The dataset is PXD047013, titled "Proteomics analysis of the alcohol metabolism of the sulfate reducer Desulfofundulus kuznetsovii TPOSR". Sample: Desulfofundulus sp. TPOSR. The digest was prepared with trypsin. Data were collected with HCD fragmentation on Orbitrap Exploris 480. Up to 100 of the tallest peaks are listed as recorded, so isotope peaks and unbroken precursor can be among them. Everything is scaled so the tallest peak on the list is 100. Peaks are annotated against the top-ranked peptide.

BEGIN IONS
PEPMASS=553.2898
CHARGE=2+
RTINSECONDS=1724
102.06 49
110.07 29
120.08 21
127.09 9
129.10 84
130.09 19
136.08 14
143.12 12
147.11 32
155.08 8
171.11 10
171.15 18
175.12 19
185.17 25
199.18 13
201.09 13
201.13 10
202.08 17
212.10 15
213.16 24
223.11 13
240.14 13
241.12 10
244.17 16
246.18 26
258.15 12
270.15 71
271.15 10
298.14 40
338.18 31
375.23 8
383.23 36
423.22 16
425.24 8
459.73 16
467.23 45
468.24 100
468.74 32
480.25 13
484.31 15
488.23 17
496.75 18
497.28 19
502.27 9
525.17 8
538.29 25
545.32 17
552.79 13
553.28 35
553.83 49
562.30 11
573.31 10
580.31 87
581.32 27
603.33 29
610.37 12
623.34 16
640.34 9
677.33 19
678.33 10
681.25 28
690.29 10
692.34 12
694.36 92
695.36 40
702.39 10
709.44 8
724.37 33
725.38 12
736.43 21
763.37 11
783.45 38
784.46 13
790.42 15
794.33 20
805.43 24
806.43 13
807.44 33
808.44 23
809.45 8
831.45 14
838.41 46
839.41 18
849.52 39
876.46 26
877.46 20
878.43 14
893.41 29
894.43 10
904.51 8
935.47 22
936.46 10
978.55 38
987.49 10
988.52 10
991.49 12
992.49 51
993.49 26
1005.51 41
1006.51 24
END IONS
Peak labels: y(7)++ (468.24), y(1)-H2O (129.10), y(8) (992.49), immonium E (102.06), y(6) (838.41), y(5) (724.37), y(7)++ M+1 (468.74), y(1) (147.11), y(8) M+1 (993.49), y(2) (246.18), y(4) (538.29), y(7) (935.47), y(1)-NH3 (130.09), y(6) M+1 (839.41), y(8)++ (496.75), y(8)-NH3++ (488.23), y(7)-NH3++ (459.73), immonium Y (136.08), y(5) M+1 (725.38), a(2) (143.12), b(2) (171.11), int. PNWYE (690.29), y(3) (375.23)
Interpretation: LGPNWYEVK
Probability correct: 99%
Chemical formula: C53H76N12O14
Monoisotopic mass: 1104.5604 Da
Precursor error: +4.2 ppm
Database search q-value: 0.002
Protein match: DNA polymerase I (polA, A0A1M6FAG6)
Location: 878-886
Neutral mass: 1104.565 Da